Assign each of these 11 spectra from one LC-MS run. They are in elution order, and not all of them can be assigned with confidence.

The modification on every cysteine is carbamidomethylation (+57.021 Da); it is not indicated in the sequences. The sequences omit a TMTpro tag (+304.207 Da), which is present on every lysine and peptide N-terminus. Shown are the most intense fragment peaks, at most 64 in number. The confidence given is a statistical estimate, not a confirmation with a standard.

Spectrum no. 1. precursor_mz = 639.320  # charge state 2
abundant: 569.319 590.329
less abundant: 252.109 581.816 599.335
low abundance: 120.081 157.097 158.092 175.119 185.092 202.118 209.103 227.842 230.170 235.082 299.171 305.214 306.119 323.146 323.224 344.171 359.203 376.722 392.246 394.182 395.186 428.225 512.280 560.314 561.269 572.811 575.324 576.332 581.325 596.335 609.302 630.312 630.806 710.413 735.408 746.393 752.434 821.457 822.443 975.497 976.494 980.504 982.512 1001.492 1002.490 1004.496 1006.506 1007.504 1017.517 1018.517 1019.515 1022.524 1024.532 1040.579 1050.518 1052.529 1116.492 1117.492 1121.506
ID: SFGRS[+79.9663]PSR (95%)
Elemental formula: C45[13C]7H86N15[15N]2O18P; Bond coverage: 5 of 7; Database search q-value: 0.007; Neutral mass: 1276.625 Da; Order not fixed by the main ion series: F2-G3, P6-S7
Peak identities: p-H3PO4(2+) (590.329), y3 (359.203), y1 (175.119), b5-H3PO4 (821.457), y4-H3PO4 (428.225), p-NH3(2+) (630.806), p-H2O(2+) (630.312), b4 (752.434), b3 (596.335), int PS (185.092), b4-NH3 (735.408), y1-NH3 (158.092), intact tag (305.214), immonium F (120.081), b1 (392.246), b4(2+) (376.722), int PS-CO (157.097)

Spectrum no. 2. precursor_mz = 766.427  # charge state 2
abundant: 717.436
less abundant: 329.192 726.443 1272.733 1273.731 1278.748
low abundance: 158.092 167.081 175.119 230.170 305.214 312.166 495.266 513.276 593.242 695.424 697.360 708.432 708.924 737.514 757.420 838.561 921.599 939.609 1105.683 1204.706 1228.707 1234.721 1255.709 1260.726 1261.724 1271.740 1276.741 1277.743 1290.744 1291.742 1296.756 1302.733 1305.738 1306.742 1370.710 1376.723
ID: KTTPS[+79.9663]PGR (99%)
Elemental formula: C51[13C]14H113N14[15N]4O21P; Bond coverage: 5 of 7; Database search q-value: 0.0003; Neutral mass: 1530.839 Da; Order not fixed by the main ion series: P4-S5, P6-G7
Peak identities: p-H3PO4(2+) (717.436), y3 (329.192), b5-H3PO4 (1105.683), y5-H3PO4 (495.266), y1 (175.119), b3 (939.609), b1 (737.514), y3-NH3 (312.166), y7-H3PO4 (697.360), p-H2O(2+) (757.420), b2 (838.561), y5 (593.242), intact tag (305.214), y1-NH3 (158.092), b3-H2O (921.599)

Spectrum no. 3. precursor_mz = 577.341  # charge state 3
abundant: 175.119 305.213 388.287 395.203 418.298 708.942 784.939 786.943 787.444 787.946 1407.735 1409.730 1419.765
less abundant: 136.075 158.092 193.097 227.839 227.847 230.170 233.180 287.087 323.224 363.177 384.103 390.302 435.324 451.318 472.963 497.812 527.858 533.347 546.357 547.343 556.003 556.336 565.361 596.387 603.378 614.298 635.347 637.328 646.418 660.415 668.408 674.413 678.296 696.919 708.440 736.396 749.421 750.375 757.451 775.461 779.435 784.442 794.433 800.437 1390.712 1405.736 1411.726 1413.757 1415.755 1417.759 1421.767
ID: QKEVIEGYR (90%)
Elemental formula: C65[13C]14H130N16[15N]4O22; Bond coverage: 5 of 8; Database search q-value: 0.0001; Neutral mass: 1729.001 Da; Order not fixed by the main ion series: Q1-E3, I5-E6
Peak identities: intact tag (305.213), y1 (175.119), y3 (395.203), immonium Y (136.075), y6 (736.396), b4(2+) (547.343), b6(2+) (668.408), y1-NH3 (158.092), b7(2+) (696.919), b3(2+) (497.812), y5 (637.328)

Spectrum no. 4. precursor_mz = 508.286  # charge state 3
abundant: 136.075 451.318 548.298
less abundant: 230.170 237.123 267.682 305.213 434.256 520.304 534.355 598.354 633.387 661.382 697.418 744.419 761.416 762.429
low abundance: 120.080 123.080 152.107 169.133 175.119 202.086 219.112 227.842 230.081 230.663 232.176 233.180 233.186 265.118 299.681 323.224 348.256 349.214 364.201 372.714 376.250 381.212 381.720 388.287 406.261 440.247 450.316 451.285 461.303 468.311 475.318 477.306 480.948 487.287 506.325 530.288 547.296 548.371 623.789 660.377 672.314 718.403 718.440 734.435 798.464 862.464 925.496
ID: ENITYM[+15.9949]K (99%)
Elemental formula: C55[13C]14H113N11[15N]4O20S; Bond coverage: 6 of 6; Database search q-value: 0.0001; Neutral mass: 1521.836 Da; Order not fixed by the main ion series: none
Peak identities: b2 (548.298), immonium Y (136.075), y1 (451.318), y2-CH4SO (534.355), b1 (434.256), b3 (661.382), y2 (598.354), b4-H2O (744.419), y3-CH4SO (697.418), intact tag (305.213), a3 (633.387), b4 (762.429), a2 (520.304), y3 (761.416), int TY-CO (237.123), y2-CH4SO(2+) (267.682), y3-CH4SO(2+) (349.214), y4-CH4SO (798.464), y2(2+) (299.681), a1 (406.261), y3(2+) (381.212), a4 (734.435), int TY (265.118), y4 (862.464), b5 (925.496), b2-H2O (530.288)

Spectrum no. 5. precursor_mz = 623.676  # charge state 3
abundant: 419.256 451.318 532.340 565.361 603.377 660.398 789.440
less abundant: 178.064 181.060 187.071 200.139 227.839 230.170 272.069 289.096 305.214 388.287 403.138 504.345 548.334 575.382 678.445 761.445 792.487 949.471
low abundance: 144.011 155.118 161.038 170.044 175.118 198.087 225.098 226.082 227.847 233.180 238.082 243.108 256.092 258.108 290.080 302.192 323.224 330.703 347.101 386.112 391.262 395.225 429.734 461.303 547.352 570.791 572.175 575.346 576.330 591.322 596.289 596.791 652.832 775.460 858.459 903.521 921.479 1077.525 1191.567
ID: NLAGECQNINK (99%)
Elemental formula: C66[13C]14H135N19[15N]4O25S; Bond coverage: 10 of 10; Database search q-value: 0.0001; Neutral mass: 1868.006 Da; Order not fixed by the main ion series: none
Peak identities: y2 (565.361), b3 (603.377), b5 (789.440), b2 (532.340), b4 (660.398), b1 (419.256), y1 (451.318), intact tag (305.214), y3 (678.445), int CQ (289.096), a5 (761.445), int GE (187.071), a2 (504.345), b6 (949.471), y4 (792.487), y2-NH3 (548.334), int EC-H2O (272.069), a3 (575.382), int CQN (403.138), int QN (243.108), b8 (1191.567), a6 (921.479), y4-NH3 (775.460), b7 (1077.525), a1 (391.262), y2-H2O (547.352), int GEC (347.101), y5-NH3 (903.521), int AGE (258.108), int EC (290.080)

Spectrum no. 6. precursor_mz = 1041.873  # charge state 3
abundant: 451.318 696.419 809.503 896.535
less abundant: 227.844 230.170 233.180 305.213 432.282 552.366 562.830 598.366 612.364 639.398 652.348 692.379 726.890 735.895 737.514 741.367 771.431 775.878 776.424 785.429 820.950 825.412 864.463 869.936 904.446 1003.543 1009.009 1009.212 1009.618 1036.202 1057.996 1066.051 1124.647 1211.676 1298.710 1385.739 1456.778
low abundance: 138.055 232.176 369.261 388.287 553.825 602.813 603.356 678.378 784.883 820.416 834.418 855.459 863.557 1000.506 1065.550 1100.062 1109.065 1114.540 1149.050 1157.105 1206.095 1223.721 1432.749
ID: KGS[+79.9663]SSSVCSVASSSDISLGSTK (85%) or something unlisted (15%)
Elemental formula: C108[13C]21H223N28[15N]6O49PS; Bond coverage: 15 of 21; Neutral mass: 3122.597 Da; Order not fixed by the main ion series: G2-C8
Peak identities: y4 (696.419), y6 (896.535), y5 (809.503), y1 (451.318), y3 (639.398), y2 (552.366), b15-H3PO4(2+) (1009.009), y11 (1385.739), b9-H3PO4(2+) (735.895), p-H3PO4(3+) (1009.212), b10-H3PO4(2+) (785.429), b11-H3PO4(2+) (820.950), y12 (1456.778), y7 (1009.618), b10-H2O(2+) (825.412), b11(2+) (869.936), b8-H3PO4(2+) (692.379), b15(2+) (1057.996), b9-H2O(2+) (775.878), y10 (1298.710), y8 (1124.647), y9 (1211.676), b7-H3PO4(2+) (612.364), p-NH3(3+) (1036.202), b12-H3PO4(2+) (864.463), b16-H3PO4(2+) iso1 (1066.051), y8(2+) (562.830), intact tag (305.213), b1 (737.514), b8(2+) (741.367), b12-H2O(2+) (904.446), b3-H3PO4(2+) (432.282), b7-H2O(2+) (652.348), b17-H2O(2+) (1149.050), b16-H3PO4(2+) (1065.550), b10(2+) (834.418), b17-H3PO4(2+) (1109.065), b16(2+) (1114.540), b7-H3PO4 (1223.721), b3-H3PO4 (863.557), b9(2+) (784.883), b6-H2O(2+) (602.813), b1(2+) (369.261), y8-H2O(2+) (553.825)

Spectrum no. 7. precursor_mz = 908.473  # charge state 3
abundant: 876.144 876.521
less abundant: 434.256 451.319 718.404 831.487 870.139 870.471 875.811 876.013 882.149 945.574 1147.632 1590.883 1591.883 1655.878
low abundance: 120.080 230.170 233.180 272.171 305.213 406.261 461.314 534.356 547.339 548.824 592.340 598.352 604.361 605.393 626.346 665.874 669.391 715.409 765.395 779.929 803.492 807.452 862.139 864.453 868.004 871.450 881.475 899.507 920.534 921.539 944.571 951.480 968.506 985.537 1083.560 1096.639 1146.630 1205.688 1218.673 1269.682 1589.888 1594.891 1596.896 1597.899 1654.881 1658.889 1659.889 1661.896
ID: RPLS[+79.9663]IQDSFVEVSPVCPRPR (90%)
Elemental formula: C110[13C]7H193N32[15N]2O36PS; Bond coverage: 5 of 19; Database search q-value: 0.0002; Neutral mass: 2722.397 Da; Order not fixed by the main ion series: P2-D7, S8-V12, P14-R18, P19-R20
Peak identities: p-H3PO4(3+) (875.811), intact tag (305.213), immonium F (120.080), b11-H3PO4(2+) (779.929), y13(2+) (765.395), y7 (881.475), y8 (968.506), b7-H3PO4(2+) (548.824), b7-H3PO4 (1096.639), b9-H3PO4(2+) (665.874), b1 (461.314), y2 (272.171), y8-NH3 (951.480), y7-NH3 (864.453), b8-H3PO4(2+) (592.340), b10-H3PO4(2+) (715.409)
Apparently also in the isolation window: EIGNIISDAM[+15.9949]K [z=2] - y1 (451.319), b2 (547.339), y2 (598.352), b3 (604.361), y3 (669.391), b4 (718.404), b5 (831.487), y5 (871.450), b6 (944.571), b8 (1146.630)

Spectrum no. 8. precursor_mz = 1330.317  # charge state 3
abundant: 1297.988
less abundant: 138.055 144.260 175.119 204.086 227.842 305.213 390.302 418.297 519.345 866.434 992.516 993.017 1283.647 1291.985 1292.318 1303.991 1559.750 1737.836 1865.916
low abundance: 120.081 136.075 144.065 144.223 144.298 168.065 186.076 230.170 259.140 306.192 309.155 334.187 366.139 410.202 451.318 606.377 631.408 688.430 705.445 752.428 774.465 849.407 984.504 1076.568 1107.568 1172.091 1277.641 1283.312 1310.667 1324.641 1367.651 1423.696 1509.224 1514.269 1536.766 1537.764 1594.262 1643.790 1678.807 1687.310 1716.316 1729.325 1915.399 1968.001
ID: ITSVS[+79.9663]TGNLCTEEQTPPPRPEAYPIPTQTYTR (50%) or ITSVSTGNLCTEEQT[+79.9663]PPPRPEAYPIPTQTYTR (20%) or ITSVSTGNLCT[+79.9663]EEQTPPPRPEAYPIPTQTYTR (10%) or ITSVST[+79.9663]GNLCTEEQTPPPRPEAYPIPTQTYTR (10%)
Localization is not certain.
Neutral mass: 3987.929 Da
Peak identities (first sequence): b1 (418.297), y17(2+) iso1 (993.017), y1 (175.119), intact tag (305.213), y17(2+) (992.516), a1 (390.302), y7 (866.434), b2 (519.345), y9 (1076.568), y11 (1310.667), immonium Y (136.075), y13 iso1 (1537.764), b3 (606.377), b5-H3PO4 (774.465), b4 (705.445), y13 (1536.766), p-NH3(3+) (1324.641), b28-H2O(2+) (1716.316), y7-NH3 (849.407), y2-NH3 (259.140)

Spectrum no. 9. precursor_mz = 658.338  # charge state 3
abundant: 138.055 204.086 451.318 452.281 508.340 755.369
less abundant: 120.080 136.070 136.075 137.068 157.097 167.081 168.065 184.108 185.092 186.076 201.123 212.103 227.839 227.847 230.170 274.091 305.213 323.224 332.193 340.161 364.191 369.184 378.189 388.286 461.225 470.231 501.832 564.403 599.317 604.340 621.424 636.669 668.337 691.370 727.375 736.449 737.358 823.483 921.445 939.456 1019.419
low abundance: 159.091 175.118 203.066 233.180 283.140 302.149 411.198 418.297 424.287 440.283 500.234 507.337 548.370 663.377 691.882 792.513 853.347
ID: FM[+15.9949]S[+79.9663]SPSLSDLGK (50%) or FM[+15.9949]SS[+79.9663]PSLSDLGK (45%)
Localization is not certain.
Neutral mass: 1971.992 Da
Peak identities (first sequence): y2 (508.340), y1 (451.318), b4-H3PO4 (755.369), b1 (452.281), immonium F (120.080), y5 (823.483), y3 (621.424), intact tag (305.213), y4 (736.449), b6-H2O (1019.419), b6-H3PO4 (939.456), b2 (599.317), b3-H3PO4 (668.337), y9(2+) (604.340), int PSLSD (500.234), a1 (424.287), b4 (853.347)

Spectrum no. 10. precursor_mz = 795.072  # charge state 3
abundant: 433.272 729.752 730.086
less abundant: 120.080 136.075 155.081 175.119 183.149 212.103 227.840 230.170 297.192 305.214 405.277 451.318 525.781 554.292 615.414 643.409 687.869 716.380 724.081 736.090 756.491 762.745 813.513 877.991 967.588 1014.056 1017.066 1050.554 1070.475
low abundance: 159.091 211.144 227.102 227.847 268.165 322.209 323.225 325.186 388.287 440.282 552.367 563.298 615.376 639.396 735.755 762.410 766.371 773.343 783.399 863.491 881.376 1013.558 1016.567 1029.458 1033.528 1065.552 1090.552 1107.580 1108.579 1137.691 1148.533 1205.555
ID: QPLLGPGLGPGLGAS[+79.9663]WRS[+79.9663]R (99%)
Elemental formula: C94[13C]7H166N28[15N]2O32P2; Bond coverage: 7 of 18; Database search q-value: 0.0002; Neutral mass: 2382.194 Da; Order not fixed by the main ion series: P2-L3, P6-G7, L8-G9, P10-S18
Peak identities: b1 (433.272), b4 (756.491), b5 (813.513), b3 (643.409), int GPG (212.103), p-H3PO4(3+) iso1 (762.745), intact tag (305.214), y1 (175.119), a3 (615.414), b7 (967.588), a1 (405.277), p-H3PO4(3+) (762.410), b9 (1137.691), y11-H3PO4 (1205.555), int LGPG (325.186), y10-H3PO4 (1148.533), immonium W (159.091), y7-H3PO4 (881.376), int LGP (268.165)

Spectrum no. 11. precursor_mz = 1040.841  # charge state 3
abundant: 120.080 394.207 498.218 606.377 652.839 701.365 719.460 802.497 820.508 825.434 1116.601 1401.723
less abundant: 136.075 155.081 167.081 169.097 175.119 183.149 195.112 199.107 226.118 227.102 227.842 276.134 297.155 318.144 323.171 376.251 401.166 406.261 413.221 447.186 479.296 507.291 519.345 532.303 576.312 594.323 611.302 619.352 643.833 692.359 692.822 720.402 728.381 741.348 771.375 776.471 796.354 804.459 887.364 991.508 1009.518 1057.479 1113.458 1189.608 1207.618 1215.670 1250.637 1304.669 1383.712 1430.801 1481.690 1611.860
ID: ASS[+79.9663]PCPEFEQFQIVPAVETPYLAR (75%) or AS[+79.9663]SPCPEFEQFQIVPAVETPYLAR (15%)
Localization is not certain.
Neutral mass: 3119.501 Da
Peak identities (first sequence): y10 (1116.601), immonium F (120.080), b5 (887.364), y5 (619.352), y11 (1215.670), y1 (175.119), immonium Y (136.075), b3-H3PO4 (532.303), b1 (376.251), b7 (1113.458), y6 (720.402)

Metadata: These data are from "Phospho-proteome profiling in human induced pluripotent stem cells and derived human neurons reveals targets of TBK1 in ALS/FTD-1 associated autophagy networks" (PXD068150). organism=Homo sapiens. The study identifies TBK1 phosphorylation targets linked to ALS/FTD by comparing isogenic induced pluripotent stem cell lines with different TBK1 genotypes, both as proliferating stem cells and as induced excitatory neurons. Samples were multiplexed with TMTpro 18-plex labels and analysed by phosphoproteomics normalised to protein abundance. Cleavage enzyme: trypsin. The data were collected using HCD fragmentation.